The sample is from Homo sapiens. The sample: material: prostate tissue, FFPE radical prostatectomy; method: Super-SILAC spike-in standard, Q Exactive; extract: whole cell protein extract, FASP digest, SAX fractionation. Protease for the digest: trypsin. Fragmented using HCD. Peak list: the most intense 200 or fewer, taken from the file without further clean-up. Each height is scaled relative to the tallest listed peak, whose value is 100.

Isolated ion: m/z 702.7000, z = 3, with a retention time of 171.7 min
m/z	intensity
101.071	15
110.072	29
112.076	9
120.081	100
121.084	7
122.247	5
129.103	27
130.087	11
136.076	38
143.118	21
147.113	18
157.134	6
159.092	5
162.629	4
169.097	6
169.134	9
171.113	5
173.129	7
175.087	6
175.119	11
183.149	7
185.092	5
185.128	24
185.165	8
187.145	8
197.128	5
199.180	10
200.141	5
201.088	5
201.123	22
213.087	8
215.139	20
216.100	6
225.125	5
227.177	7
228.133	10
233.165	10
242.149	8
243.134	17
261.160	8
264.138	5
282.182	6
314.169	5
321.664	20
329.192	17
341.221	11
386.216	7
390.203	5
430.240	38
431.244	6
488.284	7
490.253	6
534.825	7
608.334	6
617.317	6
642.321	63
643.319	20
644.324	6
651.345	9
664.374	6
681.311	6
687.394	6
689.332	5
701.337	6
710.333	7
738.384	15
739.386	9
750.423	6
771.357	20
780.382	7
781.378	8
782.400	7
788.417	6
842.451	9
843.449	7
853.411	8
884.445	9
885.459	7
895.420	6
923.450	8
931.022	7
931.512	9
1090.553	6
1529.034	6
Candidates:
- FLEVQYLTGGLIEPDTPGR at M+1, 85%
- FLEVQ(deam)YLTGGLIEPDTPGR, 5%
A deamidated peptide is hard to tell from a heavier isotope of the unmodified one.
Molecular formula: C96H149N23O30; Monoisotopic mass: 2104.0841 Da; Cleavages seen: 10 of 18; Protein: Plectin (PLEC, Q15149); Protein positions: 4524-4542; Neutral mass: 2105.078 Da (M+1 peak)
Fragment matches (top candidate): F immonium at 120.081; y6 at 642.321; y4 at 430.240; Y immonium at 136.076; y6++ at 321.664; y7 at 771.357; y6 iso1 at 643.319; y3 at 329.192; Q immonium at 101.071; y1 at 175.119; internal-GGLI at 341.221; internal-GGL at 228.133; a2 at 233.165; y8 at 884.445; b6 iso1 at 781.378; b2 at 261.160; F immonium iso1 at 121.084; b6 at 780.382; y6 iso2 at 644.324; b5 at 617.317; y9-H2O++ at 490.253; b10-H2O at 1090.553; y4 iso1 at 431.244; b3 at 390.203